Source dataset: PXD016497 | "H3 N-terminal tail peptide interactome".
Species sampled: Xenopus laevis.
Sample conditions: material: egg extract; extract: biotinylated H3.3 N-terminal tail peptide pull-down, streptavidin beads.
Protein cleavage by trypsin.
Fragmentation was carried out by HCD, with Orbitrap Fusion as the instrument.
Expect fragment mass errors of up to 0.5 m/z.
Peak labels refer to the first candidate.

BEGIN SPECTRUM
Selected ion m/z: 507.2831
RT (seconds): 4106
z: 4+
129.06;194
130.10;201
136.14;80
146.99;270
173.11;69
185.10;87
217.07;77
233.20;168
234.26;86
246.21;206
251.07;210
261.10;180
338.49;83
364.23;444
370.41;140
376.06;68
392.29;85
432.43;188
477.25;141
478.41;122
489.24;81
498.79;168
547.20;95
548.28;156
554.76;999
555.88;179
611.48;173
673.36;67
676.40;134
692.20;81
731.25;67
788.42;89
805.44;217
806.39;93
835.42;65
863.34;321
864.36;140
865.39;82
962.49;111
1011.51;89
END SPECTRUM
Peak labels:
y(9)^2 554.76
b(3) 364.23
y(1) 146.99
b(7) 805.44
b(2) 251.07
y(2) 246.21
y(1)-NH3 130.10
y(1)-H2O 129.06
y(10)^2 611.48
b(5) 548.28
b(4) 477.25
y(9)^3 370.41
y(7) 864.36
b(6) 676.40
b(7)+i 806.39
b(7)-NH3 788.42
y(8) 1011.51
y(7)+i 865.39
Best match: LHLIAQELPFDRFAEVK, firm
Modified residues: none
Calculated monoisotopic mass: 2025.1047 Da
Precursor mass error: -0.7 ppm
Explained intensity: 61%
Backbone bonds with an ion: 11 of 16
Measured neutral mass: 2025.103 Da